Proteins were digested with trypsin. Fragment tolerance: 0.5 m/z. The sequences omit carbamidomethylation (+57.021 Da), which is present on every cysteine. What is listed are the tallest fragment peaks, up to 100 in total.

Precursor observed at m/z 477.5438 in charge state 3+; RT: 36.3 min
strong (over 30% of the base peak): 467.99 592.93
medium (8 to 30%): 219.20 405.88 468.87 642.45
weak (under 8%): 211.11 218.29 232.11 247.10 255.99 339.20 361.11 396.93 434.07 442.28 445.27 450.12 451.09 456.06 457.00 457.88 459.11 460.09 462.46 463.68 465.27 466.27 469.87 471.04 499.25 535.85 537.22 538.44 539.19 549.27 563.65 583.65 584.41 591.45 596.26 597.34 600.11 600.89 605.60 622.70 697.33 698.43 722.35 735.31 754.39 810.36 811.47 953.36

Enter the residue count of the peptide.
A total of 12 residues.

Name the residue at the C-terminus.
Arginine, R.

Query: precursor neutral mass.
Mass (neutral) 1429.610 Da, computed as (m/z − 1.00728) × 3.

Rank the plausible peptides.
FVNDYDKDSDGR
Probability: 99%

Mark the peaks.
232.11 → y2
434.07 → y4
396.93 → y7(2+)
535.85 → y9(2+)
592.93 → y10(2+)
642.45 → y11(2+)
247.10 → b2
459.11 → b4-NH3
219.20 → a2

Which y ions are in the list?
y2, y4, y7, y9, y10 and y11.

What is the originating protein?
Reticulocalbin-2 (Rcn2, Q62703, Rattus norvegicus), residues 238 to 249.